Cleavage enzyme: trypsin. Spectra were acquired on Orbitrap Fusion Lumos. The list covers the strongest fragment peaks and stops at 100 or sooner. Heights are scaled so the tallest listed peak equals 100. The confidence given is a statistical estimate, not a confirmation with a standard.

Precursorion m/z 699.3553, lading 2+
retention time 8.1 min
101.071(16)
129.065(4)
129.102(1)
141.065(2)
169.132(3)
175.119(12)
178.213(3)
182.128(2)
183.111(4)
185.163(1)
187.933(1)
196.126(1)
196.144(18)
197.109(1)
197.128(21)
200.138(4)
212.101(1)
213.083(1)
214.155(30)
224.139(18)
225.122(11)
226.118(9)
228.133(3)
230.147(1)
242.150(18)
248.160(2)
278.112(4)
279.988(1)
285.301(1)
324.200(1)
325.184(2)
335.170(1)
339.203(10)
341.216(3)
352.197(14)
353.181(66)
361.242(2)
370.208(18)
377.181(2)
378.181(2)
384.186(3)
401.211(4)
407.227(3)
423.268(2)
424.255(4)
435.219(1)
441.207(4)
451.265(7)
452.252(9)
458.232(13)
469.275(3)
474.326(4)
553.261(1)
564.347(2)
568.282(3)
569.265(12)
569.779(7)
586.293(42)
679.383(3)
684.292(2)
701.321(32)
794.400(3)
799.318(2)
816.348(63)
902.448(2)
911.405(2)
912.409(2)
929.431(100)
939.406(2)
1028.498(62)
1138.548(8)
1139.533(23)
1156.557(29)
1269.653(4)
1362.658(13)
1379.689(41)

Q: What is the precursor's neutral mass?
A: In daltons, 1396.696, from (m/z − 1.00728) × 2.

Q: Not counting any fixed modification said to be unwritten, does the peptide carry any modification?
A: No.

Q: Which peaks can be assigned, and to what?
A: 175.119 -> y1 +R, 401.211 -> y3 +PE, 458.232 -> y4 +G, 586.293 -> y5 +Q, 701.321 -> y6 +D, 816.348 -> y7 +D, 929.431 -> y8 +L, 1028.498 -> y9 +V, 1156.557 -> y10 +Q, 242.150 -> b2 +QL, 370.208 -> b3 +Q, 469.275 -> b4 +V, 384.186 -> y3-NH3, 441.207 -> y4-NH3, 568.282 -> y5-H2O, 569.265 -> y5-NH3, 684.292 -> y6-NH3, 799.318 -> y7-NH3, 912.409 -> y8-NH3, 1138.548 -> y10-H2O, 1139.533 -> y10-NH3, 569.779 -> y10-H2O 2+, 224.139 -> b2-H2O, 225.122 -> b2-NH3, 352.197 -> b3-H2O, 353.181 -> b3-NH3, 451.265 -> b4-H2O, 452.252 -> b4-NH3, 564.347 -> b5-H2O, 679.383 -> b6-H2O, 794.400 -> b7-H2O, 101.071 -> a1, 214.155 -> a2, 200.138 -> internal QV-CO, 228.133 -> internal QV, 341.216 -> internal LQV

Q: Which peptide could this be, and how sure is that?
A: QLQVLDDQGPER
Certainty: 99%

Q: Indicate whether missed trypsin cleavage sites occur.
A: No missed cleavages.

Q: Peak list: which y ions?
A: y1, y3, y4, y5, y6, y7, y8, y9 and y10.

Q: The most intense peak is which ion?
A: The ion at m/z 929.431 is y8, corresponding to the last 8 residues (LDDQGPER), charge 1+.

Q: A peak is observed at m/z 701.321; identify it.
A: Ion y6 is the peak at m/z 701.321: the last 6 residues (DQGPER), charge 1+.